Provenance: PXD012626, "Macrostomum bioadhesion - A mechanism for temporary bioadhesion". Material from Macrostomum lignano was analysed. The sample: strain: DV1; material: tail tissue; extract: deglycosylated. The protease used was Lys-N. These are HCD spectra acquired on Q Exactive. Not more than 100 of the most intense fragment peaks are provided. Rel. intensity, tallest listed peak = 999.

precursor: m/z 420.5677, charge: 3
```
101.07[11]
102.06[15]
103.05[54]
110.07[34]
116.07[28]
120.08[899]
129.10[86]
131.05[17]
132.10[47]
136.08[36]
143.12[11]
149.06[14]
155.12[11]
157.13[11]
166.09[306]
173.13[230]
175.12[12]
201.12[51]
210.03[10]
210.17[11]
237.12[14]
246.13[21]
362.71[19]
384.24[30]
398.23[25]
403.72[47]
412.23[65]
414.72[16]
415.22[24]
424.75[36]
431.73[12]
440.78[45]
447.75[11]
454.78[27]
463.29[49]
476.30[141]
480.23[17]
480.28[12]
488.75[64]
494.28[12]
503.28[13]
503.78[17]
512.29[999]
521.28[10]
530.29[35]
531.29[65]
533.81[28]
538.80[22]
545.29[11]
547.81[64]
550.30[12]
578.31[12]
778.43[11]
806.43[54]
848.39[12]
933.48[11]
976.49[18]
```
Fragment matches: 512.29 (b9 2+); 120.08 (imm F); 166.09 (y1); 173.13 (a2); 547.81 (b10 2+); 201.12 (b2); 530.29 (y9 2+); 454.78 (b8 2+); 398.23 (b7 2+); 538.80 (b10-H2O 2+); 362.71 (b6 2+); 503.78 (b9-NH3 2+); 237.12 (y2); 503.28 (b9-H2O 2+); 578.31 (y10-NH3 2+); 778.43 (b7-NH3); 521.28 (y9-H2O 2+)
Candidate: SLPRRNALDAF (0.99)
Backbone bonds with an ion: 6 of 10; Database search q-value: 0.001; Measured neutral mass: 1258.681 Da; Peptide ends: one end was not made by the enzyme